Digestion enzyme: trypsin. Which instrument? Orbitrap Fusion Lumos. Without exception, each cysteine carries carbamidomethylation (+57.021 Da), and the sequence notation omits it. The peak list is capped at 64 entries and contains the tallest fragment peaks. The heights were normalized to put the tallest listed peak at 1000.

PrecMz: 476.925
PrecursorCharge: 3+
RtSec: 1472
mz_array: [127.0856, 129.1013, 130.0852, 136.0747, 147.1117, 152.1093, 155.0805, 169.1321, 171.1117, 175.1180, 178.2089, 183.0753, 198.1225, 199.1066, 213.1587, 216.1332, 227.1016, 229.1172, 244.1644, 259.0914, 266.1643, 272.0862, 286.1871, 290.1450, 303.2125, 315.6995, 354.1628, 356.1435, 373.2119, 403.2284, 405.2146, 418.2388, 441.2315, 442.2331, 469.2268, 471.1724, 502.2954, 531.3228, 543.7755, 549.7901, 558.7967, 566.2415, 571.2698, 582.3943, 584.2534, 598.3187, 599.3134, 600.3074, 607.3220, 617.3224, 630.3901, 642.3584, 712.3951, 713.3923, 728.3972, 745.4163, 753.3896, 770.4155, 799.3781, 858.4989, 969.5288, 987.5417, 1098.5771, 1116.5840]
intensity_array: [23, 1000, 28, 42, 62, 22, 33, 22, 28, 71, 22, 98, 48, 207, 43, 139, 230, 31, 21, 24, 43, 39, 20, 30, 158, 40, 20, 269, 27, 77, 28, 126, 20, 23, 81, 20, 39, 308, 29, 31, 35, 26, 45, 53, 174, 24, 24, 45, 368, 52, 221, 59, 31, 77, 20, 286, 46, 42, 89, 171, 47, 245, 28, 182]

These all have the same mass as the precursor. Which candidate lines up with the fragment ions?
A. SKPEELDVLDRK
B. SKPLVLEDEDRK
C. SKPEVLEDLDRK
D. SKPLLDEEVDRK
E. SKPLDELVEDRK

Chosen: A (SKPEELDVLDRK). b and y ions matched: 18 for A, 8 for B, 12 for C, 8 for D and 8 for E.

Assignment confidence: 99%
Ion assignments: 129.1013 y1-H2O, 130.0852 y1-NH3, 147.1117 y1, 152.1093 y2++, 198.1225 b2-H2O, 199.1066 b2-NH3, 213.1587 int(VL), 216.1332 b2, 227.1016 int(PE), 229.1172 int(LD), 259.0914 int(EE), 266.1643 y4++, 286.1871 y2-NH3, 303.2125 y2, 315.6995 y5++, 356.1435 int(PEE), 373.2119 y6++, 405.2146 y10+++, 418.2388 y3, 469.2268 int(PEEL), 531.3228 y4, 549.7901 y9-H2O++, 558.7967 y9++, 571.2698 b5, 584.2534 int(PEELD), 598.3187 y10-H2O++, 607.3220 y10++, 630.3901 y5, 728.3972 y6-NH3, 745.4163 y6, 799.3781 b7, 858.4989 y7, 969.5288 y8-H2O, 987.5417 y8, 1098.5771 y9-H2O, 1116.5840 y9